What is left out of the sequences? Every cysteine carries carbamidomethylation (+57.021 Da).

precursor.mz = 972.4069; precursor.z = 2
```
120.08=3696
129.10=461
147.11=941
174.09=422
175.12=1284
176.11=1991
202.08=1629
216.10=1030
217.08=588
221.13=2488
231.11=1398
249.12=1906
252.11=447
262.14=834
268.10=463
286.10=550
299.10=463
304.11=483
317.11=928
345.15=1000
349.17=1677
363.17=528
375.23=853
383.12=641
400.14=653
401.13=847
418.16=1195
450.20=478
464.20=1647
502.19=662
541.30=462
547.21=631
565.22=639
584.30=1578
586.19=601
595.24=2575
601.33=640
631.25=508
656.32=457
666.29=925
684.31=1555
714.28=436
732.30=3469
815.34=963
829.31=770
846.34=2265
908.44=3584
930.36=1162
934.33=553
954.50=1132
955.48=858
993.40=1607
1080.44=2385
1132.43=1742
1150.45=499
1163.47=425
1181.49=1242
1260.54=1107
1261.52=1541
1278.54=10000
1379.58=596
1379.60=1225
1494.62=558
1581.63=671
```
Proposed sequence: FTNSDTPTSFNHMDSDK, high
PTMs: none
Chemical formula: C81H118N22O32S
Explained intensity: 71%
Precursor neutral mass: 1942.799 Da
Peak identities: 120.08 imm(F), 129.10 y1-H2O, 147.11 y1, 174.09 internal NS-CO, 202.08 internal NS, 216.10 internal TN, 217.08 internal DT, 221.13 a2, 231.11 b2-H2O, 249.12 b2, 252.11 internal NH, 262.14 y2, 286.10 internal SDT-H2O, 299.10 internal NSD-H2O, 304.11 internal SDT, 317.11 internal NSD, 345.15 b3-H2O, 349.17 y3, 363.17 b3, 418.16 internal TNSD, 450.20 b4, 464.20 y4, 547.21 b5-H2O, 565.22 b5, 595.24 y5, 631.25 y11-NH3++, 684.31 internal PTSFNH, 714.28 y6-H2O, 732.30 y6, 829.31 y7-NH3, 846.34 y7, 993.40 y8, 1080.44 y9, 1163.47 y10-H2O, 1181.49 y10, 1260.54 y11-H2O, 1261.52 y11-NH3, 1278.54 y11, 1379.58 y12, 1494.62 y13, 1581.63 y14

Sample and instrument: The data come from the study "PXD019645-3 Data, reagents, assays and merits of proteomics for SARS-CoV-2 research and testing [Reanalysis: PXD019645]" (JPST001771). Recorded for this sample: material: cells. The protein sample was treated with trypsin for digestion. These spectra were measured on Orbitrap Fusion Lumos.